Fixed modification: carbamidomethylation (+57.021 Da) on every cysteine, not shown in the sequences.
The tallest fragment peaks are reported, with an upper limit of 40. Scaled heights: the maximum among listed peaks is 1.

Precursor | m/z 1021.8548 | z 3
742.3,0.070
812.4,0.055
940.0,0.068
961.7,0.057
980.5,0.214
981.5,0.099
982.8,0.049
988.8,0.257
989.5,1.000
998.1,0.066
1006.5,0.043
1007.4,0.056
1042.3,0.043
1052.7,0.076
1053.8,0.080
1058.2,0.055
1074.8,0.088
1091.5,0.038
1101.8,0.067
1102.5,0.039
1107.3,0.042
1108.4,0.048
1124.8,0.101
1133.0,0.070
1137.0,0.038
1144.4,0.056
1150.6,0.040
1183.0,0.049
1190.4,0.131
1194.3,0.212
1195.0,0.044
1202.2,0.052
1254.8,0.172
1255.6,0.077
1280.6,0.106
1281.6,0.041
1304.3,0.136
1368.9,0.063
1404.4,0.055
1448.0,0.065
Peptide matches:
1. APSAEVEMTAYVILAHVTAQPAPNPEDLK isolated at M+1 (probable)
Calculated mass: 3061.5430 Da; Bonds covered: 11 of 28; From protein: Alpha-2-macroglobulin (A2M, Q7SIH1); Residues: 1238-1266; Measured neutral mass: 3062.543 Da (M+1 peak); Residues whose order the peaks leave open: A1-P2, T9-Y11, V12-V17, T18-Q20, P21-A22, P23-K29
Marked peaks: y7 at 812.4, y9 at 980.5, y9 M+1 at 981.5, b20++ at 1042.3, y21++ at 1124.8, b11 at 1150.6, y22++ at 1190.4, y23++ at 1254.8, y12 at 1280.6, y12 M+1 at 1281.6, y24++ at 1304.3, y25++ at 1368.9, y26++ at 1404.4, y27++ at 1448.0

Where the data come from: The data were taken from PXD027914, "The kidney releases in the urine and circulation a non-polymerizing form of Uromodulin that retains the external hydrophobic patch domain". The sample is from Homo sapiens. Sample details: method: Orbitrap Fusion Lumos, trypsin digest, CID. Digest: trypsin. Dissociation method: CID. Low-resolution MS/MS; allow 0.5 m/z on fragment masses.